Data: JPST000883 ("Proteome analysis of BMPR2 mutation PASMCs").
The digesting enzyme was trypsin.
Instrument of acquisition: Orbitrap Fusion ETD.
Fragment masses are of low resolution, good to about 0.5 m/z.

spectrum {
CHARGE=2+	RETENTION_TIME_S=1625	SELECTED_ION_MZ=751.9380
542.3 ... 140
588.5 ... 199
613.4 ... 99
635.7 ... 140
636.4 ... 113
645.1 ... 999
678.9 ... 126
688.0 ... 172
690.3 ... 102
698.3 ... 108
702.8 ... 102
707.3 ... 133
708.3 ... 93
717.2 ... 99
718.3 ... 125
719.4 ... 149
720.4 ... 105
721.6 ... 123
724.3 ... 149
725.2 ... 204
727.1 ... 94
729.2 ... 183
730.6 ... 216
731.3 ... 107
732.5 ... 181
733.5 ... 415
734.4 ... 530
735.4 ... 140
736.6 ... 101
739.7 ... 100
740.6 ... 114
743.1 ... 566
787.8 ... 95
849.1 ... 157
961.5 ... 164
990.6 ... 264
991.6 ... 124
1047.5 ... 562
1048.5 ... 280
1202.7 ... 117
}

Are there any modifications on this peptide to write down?
No modification to report.

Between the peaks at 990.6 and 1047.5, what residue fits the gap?
A difference of 56.9 is observed; it matches glycine (G), residue mass 57.0.

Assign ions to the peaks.
y5+: 542.3
y9+: 990.6
y10+ +G: 1047.5
y11++ +K: 588.5
y12++ +L: 645.1
b9+: 961.5
b11+ +LK: 1202.7
precursor-H2O++: 743.1
y9+ iso1: 991.6
y10+ iso1: 1048.5

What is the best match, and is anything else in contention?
{"VDLKGPHVDLKGPK": "99%"}

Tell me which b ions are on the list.
b9 and b11.